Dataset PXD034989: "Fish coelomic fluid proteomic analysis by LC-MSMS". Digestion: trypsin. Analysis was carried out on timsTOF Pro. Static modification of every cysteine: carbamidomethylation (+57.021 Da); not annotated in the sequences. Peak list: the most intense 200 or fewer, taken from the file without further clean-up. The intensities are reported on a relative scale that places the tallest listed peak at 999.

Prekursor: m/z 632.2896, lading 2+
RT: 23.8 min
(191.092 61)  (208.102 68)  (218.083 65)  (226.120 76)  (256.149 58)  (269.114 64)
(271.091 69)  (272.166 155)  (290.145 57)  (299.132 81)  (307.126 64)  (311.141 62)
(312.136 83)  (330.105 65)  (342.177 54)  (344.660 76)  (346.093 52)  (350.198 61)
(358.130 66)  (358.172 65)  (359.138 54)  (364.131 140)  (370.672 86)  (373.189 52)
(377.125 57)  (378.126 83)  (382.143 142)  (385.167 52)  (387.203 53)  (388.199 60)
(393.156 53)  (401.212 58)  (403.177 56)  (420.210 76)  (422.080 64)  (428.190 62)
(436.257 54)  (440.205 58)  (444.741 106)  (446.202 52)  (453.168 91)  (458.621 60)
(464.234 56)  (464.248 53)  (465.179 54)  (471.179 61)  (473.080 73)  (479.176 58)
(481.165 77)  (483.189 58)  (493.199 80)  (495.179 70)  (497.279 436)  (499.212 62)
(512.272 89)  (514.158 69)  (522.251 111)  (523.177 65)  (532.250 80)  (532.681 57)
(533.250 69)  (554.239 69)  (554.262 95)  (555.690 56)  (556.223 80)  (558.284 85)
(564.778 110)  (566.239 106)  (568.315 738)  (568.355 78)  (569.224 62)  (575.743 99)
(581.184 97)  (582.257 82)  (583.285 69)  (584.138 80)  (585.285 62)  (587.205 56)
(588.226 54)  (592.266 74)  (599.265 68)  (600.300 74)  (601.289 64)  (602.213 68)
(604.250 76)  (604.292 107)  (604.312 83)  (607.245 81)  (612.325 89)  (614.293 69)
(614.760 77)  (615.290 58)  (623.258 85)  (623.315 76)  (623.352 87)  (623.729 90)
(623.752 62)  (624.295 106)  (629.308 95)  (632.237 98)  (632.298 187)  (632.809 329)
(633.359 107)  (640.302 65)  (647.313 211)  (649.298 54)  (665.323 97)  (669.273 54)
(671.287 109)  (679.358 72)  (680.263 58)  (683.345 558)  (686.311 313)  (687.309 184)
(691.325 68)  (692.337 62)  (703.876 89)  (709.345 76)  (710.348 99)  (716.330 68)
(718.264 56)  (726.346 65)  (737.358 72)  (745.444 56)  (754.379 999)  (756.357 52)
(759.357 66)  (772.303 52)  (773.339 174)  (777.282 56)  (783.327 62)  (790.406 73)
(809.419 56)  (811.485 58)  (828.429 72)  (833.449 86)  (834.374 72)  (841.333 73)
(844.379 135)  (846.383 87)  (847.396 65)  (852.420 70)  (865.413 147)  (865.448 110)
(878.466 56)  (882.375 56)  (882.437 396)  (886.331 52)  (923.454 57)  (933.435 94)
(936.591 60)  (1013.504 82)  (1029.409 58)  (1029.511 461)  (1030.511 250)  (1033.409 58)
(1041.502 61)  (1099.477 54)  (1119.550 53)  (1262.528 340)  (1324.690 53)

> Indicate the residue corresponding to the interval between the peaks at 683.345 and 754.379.
A difference of 71.034 is observed; it matches alanine (A), residue mass 71.037.

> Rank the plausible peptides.
1. SM(+15.99)FQADAPQPR 0.99

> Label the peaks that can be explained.
272.166  y2
497.279  y4
568.315  y5
683.345  y6
342.177  y6^2+
754.379  y7
882.437  y8
1029.511  y9
382.143  b3
665.323  y6-H2O
737.358  y7-NH3
865.413  y8-NH3
364.131  b3-H2O
446.202  b4-CH4SO
1030.511  y9 M+1

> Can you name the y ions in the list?
y2, y4, y5, y6, y7, y8 and y9.

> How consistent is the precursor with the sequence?
Calc. m/z 632.2930, error -5.3 ppm.

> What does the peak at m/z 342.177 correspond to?
The signal at m/z 342.177 corresponds to y6^2+, namely the last 6 residues (DAPQPR), charge 2+.